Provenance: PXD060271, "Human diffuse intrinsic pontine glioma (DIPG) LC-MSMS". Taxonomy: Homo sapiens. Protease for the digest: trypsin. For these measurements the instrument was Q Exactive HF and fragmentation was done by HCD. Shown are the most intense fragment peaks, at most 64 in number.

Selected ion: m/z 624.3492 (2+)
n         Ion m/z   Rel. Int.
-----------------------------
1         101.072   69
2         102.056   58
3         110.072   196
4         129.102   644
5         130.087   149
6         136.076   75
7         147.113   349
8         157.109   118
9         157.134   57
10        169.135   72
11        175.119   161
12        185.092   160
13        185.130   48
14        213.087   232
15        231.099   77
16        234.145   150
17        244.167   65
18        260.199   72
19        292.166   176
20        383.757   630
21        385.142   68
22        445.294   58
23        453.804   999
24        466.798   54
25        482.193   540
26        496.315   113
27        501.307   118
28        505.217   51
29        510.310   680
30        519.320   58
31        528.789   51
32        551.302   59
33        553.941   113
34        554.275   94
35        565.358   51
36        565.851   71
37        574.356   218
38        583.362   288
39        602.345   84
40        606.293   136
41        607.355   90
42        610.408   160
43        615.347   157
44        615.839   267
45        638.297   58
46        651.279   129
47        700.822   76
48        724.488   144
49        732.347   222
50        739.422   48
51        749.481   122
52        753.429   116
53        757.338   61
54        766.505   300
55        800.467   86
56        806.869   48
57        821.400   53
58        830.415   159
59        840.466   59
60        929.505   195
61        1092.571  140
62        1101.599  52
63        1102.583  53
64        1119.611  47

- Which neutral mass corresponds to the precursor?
  Subtract 1.00728 from the m/z and multiply the result by 2: 1246.684 Da.

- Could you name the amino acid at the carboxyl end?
  Residue: lysine (K).

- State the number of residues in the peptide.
  Residue count: 10.

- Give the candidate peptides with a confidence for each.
  RQVLIRPC[Trioxidation]SK (very likely)

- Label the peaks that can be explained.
  101.07 → imm. Q
129.10 → y1-H2O
130.09 → y1-NH3
147.11 → y1
234.15 → y2
383.76 → b6++
385.14 → y3
482.19 → y4
551.30 → b9++
610.41 → b5
615.35 → precursor-H2O++
615.84 → precursor-NH3++
638.30 → y5
749.48 → b6-NH3
766.51 → b6
1101.60 → b9

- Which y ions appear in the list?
  y1, y2, y3, y4 and y5.

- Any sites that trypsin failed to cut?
  Number missed: 1, directly after R1.